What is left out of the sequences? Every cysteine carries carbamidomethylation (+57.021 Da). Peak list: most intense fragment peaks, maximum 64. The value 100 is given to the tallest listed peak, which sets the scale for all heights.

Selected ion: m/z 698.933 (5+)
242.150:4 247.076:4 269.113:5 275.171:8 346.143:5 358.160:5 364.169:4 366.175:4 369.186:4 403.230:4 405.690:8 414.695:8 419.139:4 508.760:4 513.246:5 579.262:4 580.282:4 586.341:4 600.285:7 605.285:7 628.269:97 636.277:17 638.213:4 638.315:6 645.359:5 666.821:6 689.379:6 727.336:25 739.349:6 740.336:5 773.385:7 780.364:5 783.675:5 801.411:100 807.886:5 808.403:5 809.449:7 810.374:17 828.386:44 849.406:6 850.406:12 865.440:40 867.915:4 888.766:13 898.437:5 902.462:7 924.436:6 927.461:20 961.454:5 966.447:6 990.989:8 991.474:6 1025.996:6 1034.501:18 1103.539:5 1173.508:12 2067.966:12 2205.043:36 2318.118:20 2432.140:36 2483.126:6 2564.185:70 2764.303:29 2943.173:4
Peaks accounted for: y3 +GAK (275.171), y4 +Q (403.230), y6 +EL (645.359), y8 +GY (865.440), y11^2+ +CHL (638.315), y13^2+ +FH (780.364), y18^2+ (990.989), y19 +S (2067.966), y19^2+ (1034.501), y20 +H (2205.043), y21 +L (2318.118), y21^3+ (773.385), y23 +MD (2564.185), y25 +TV (2764.303), b3 +RPD (369.186), b5 +SG (513.246), b6 +D (628.269), b7 +V (727.336), b7^2+ (364.169), b8 +T (828.386), b8^2+ (414.695), b9 +V (927.461), b11 +MD (1173.508), b19^2+ (966.447), b21^3+ +FH (739.349), y19-NH3^2+ (1025.996), b8-H2O (810.374), b8-H2O^2+ (405.690), internal LQ (242.150), internal MD (247.076), internal VMD (346.143), internal DLH (366.175)
Putative peptide: RPDSGDVTVMDLHSGGVAHFHCHLGYELQGAK
Match confidence: very strong, 99%
Mods: only the fixed ones
Calculated mass: 3489.6306 Da
Matched intensity: 63%
Bond coverage: 16 of 31
Precursor neutral mass: 3489.629 Da
Order taken from the database: R1-D3, S4-G5, M10-D11, G15-H19, F20-H21, C22-L24, G25-Y26, E27-L28, G30-K32

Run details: The biological source of the sample is Homo sapiens. CSF 50 ul, RapigestSF denaturation, DTT reduction, IAM alkylation, overnight trypsin digestion, desalting; nanoLC (EASY-nLC 1000) Q Exactive Plus, 120 min gradient, DDA HCD. Experimental condition: material: cerebrospinal fluid. The peptides result from digestion with trypsin. Multiply charged fragments may be listed at their singly charged m/z, since the data were charge-deconvoluted.